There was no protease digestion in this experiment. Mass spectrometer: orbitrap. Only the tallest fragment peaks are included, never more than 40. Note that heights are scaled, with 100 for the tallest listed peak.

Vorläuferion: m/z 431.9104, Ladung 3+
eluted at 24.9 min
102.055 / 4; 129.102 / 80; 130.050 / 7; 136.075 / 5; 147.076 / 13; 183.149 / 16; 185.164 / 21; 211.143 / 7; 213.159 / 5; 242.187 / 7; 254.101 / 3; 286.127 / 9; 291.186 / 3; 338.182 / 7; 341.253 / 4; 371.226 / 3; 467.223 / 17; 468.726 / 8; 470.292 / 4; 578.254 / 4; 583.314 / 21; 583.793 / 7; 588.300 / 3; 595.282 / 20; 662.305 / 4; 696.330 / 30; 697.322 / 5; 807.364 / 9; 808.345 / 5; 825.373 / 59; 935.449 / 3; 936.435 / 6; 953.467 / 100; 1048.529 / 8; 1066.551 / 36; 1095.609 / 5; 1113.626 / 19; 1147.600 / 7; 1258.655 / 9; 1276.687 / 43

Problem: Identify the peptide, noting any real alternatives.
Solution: KVIKETQERY (prob. 99%)

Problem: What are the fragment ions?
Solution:
mz,ion
102.055,imm E
136.075,imm Y
185.164,internal-VI-CO
211.143,b2-NH3
213.159,internal-VI
242.187,internal-IK
291.186,b5-NH3++
338.182,y2
341.253,b3
371.226,internal-IKE
467.223,y3
468.726,y7-NH3++
578.254,y4-NH3
583.314,y9++
595.282,y4
696.330,y5
807.364,y6-H2O
808.345,y6-NH3
825.373,y6
935.449,y7-H2O
936.435,y7-NH3
953.467,y7
1066.551,y8
1095.609,b9-NH3
1147.600,y9-H2O